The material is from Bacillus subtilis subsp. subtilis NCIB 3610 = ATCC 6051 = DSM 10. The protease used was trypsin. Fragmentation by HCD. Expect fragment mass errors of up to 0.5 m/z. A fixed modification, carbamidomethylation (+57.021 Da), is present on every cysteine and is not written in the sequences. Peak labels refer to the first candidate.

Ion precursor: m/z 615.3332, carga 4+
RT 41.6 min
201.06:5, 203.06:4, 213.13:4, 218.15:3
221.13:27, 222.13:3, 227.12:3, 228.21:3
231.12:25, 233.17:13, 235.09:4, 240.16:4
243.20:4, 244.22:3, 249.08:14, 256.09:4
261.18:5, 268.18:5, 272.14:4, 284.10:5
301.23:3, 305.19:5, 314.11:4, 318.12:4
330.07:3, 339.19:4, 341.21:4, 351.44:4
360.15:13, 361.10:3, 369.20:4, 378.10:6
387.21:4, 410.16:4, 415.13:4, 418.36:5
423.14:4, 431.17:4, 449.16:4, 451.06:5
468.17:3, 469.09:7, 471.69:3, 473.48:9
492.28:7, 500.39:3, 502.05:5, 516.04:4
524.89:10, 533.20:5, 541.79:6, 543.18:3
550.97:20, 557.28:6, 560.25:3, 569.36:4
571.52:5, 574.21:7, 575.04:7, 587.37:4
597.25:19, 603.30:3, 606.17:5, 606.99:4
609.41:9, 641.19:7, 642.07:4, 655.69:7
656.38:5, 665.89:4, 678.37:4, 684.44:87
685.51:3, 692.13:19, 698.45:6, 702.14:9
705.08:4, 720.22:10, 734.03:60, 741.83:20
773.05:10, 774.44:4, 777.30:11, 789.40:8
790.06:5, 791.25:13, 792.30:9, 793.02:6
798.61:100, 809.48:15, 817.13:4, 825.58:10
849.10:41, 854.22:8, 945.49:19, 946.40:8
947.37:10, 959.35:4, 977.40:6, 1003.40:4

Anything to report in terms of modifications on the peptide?
None to report.

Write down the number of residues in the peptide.
It has 24 residues.

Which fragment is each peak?
218.15 (y2 +AK) | 305.19 (y3 +S) | 418.36 (y4 +L) | 678.37 (y6 +FI) | 945.49 (y9 +PGI) | 473.48 (y9++) | 692.13 (y13++) | 947.37 (y19++) | 231.12 (b2 +ET) | 469.09 (b4 +TH) | 809.48 (b8) | 977.40 (b10 +PA) | 720.22 (b7-H2O) | 741.83 (y14++ or b22-H2O+++) | 777.30 (y15++ or y23+++) | 791.25 (b8-H2O or y7) | 825.58 (y16++ or b17-H2O++) | 946.40 (y9 M+1)

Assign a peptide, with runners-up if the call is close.
ETTHPATAPAVTAQHPGIFILSAK
ID confidence: almost certain

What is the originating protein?
Polyketide synthase PksN (pksN, O31782), residues 4516 to 4539.

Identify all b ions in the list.
b2, b4, b8 and b10.

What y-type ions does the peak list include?
y2, y3, y4, y6, y9, y13 and y19.

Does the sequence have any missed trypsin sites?
No site was missed.